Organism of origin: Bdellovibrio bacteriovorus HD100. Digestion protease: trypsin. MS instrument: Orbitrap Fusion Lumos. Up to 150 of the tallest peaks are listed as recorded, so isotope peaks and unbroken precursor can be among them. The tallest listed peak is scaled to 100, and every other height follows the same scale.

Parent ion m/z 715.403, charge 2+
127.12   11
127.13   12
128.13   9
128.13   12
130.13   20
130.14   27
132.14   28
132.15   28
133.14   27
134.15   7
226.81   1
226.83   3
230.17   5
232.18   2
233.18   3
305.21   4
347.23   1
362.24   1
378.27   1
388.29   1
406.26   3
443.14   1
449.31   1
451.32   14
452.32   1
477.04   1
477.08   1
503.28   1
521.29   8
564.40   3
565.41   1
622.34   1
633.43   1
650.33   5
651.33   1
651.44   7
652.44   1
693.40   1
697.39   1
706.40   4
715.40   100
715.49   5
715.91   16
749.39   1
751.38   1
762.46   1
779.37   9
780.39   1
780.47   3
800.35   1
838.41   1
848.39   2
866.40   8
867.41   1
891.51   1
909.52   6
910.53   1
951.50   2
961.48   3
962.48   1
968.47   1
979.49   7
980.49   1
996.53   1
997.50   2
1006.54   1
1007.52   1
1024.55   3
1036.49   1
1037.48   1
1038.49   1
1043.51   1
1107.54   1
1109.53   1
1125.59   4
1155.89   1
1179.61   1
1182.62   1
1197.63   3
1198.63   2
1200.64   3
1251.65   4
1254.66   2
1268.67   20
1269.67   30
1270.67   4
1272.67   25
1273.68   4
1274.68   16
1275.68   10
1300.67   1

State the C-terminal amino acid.
Lysine, written K.

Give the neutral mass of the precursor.
Multiplying (m/z − 1.00728) by 2 gives a neutral mass of 1428.791 Da.

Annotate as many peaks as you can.
127.12 tag reporter; 127.13 tag reporter; 128.13 tag reporter; 128.13 tag reporter; 130.13 tag reporter; 130.14 tag reporter; 132.14 tag reporter; 132.15 tag reporter; 133.14 tag reporter; 134.15 tag reporter; 305.21 whole tag; 378.27 a1; 406.26 b1; 451.32 y1; 452.32 y1 13C; 503.28 b2-H2O; 521.29 b2; 564.40 y2; 565.41 y2 13C; 622.34 a3; 633.43 y3-H2O; 650.33 b3; 651.33 b3 13C; 651.44 y3; 652.44 y3 13C; 706.40 parent-H2O 2+; 715.40 parent 2+; 715.91 parent 2+ 13C; 751.38 a4; 762.46 y4-H2O; 779.37 b4; 780.47 y4; 838.41 a5; 848.39 b5-H2O; 866.40 b5; 867.41 b5 13C; 891.51 y5-H2O; 909.52 y5; 910.53 y5 13C; 951.50 a6; 961.48 b6-H2O; 962.48 b6-H2O 13C; 979.49 b6; 980.49 b6 13C; 1006.54 y6-H2O; 1007.52 y6-NH3; 1024.55 y6

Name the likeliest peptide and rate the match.
[TMTpro]-TDEESLK[TMTpro] (99%)

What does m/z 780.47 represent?
Ion y4 is the peak at m/z 780.47: the last 4 residues (ESLK), charge 1+.

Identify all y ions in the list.
y1, y2, y3, y4, y5 and y6.

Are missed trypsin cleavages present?
None present.